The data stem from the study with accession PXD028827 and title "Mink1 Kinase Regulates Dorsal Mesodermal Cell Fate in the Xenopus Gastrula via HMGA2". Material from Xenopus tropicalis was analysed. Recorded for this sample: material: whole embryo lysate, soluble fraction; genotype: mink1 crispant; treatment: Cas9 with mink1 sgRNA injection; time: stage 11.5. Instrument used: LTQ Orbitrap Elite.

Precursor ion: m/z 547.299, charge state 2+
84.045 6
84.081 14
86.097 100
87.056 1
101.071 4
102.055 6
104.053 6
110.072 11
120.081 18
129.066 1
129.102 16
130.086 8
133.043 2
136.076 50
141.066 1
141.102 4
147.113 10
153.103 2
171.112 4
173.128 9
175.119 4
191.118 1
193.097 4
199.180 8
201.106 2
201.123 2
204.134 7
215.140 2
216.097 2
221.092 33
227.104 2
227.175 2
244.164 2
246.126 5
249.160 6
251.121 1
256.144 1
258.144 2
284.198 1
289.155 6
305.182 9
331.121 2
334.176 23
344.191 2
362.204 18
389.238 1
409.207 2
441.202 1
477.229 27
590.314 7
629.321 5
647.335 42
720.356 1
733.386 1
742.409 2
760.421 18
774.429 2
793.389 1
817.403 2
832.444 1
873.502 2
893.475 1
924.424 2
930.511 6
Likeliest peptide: YGLIGLN(deam)GTGK
Reliability: very strong
Next best: n/a
PTMs: deamidation on N7 | Intensity explained: 76% | Bonds covered: 9 of 10 | Precursor neutral mass: 1092.583 Da
Assignments:
86.097  immonium L/I
136.076  immonium Y
647.335  y7
221.092  b2
477.229  y5
334.176  b3
362.204  y4
760.421  y8
129.102  y1-H2O
84.081  immonium K-NH3
147.113  y1
305.182  y3
130.086  y1-NH3
199.180  internal LI-CO
590.314  y6
204.134  y2
629.321  y7-H2O
193.097  a2
171.112  internal GL
344.191  y4-H2O
873.502  y9
742.409  y8-H2O
216.097  internal GTG
227.175  internal LI
331.121  internal N(deam)GTG
284.198  internal GLI